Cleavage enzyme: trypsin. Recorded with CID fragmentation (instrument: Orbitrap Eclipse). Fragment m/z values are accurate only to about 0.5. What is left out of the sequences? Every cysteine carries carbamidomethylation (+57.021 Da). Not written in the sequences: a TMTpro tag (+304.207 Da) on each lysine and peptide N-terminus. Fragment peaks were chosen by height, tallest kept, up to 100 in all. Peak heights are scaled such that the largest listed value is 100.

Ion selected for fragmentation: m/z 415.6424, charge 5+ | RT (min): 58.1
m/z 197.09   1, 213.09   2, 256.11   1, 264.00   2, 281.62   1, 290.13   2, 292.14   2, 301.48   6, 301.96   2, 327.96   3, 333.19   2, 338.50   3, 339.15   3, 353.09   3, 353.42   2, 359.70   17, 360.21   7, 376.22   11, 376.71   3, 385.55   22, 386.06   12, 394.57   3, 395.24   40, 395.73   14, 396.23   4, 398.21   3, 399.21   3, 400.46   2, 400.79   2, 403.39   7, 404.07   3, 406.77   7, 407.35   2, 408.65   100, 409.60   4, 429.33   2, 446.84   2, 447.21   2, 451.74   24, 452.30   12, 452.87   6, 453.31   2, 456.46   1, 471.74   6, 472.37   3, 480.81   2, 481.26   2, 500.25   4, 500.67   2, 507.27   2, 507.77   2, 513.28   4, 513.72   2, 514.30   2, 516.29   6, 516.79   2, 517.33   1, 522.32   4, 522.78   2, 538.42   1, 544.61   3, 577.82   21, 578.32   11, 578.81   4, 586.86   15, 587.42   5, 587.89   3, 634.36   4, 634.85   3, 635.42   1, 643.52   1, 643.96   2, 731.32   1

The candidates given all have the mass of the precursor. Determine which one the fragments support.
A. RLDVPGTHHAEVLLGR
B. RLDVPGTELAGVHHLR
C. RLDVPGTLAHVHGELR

Pick B, RLDVPGTELAGVHHLR.

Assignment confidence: 0.98
Ion assignments:
- 359.70: y6++
- 451.74: y8++
- 577.82: b8-H2O++
- 395.24: y7++ or b4++